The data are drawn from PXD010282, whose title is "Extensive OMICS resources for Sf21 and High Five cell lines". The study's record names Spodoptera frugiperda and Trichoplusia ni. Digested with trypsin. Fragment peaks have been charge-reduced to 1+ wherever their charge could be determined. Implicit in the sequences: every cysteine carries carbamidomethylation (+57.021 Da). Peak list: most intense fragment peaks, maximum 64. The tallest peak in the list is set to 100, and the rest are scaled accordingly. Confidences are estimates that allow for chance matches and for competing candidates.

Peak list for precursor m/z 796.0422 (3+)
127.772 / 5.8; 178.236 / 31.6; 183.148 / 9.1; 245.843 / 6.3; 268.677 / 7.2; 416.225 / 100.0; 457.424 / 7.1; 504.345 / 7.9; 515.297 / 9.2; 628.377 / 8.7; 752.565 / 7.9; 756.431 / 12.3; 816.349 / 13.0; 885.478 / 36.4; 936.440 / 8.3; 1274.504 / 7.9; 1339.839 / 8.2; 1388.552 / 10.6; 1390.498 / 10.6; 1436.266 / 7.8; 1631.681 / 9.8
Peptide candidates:
* DDRNSLDLDDDNIEQLVPGSR [0.90]
Formula: C96H156N30O41
Bond coverage: 8 of 20
Precursor neutral mass: 2385.105 Da
Order not shown by the fragments: D1-D7, L8-D11, P18-R21
Assignments: 416.225 (y4) | 515.297 (y5) | 628.377 (y6) | 756.431 (y7) | 885.478 (y8) | 816.349 (b7) | 1274.504 (b11) | 1388.552 (b12)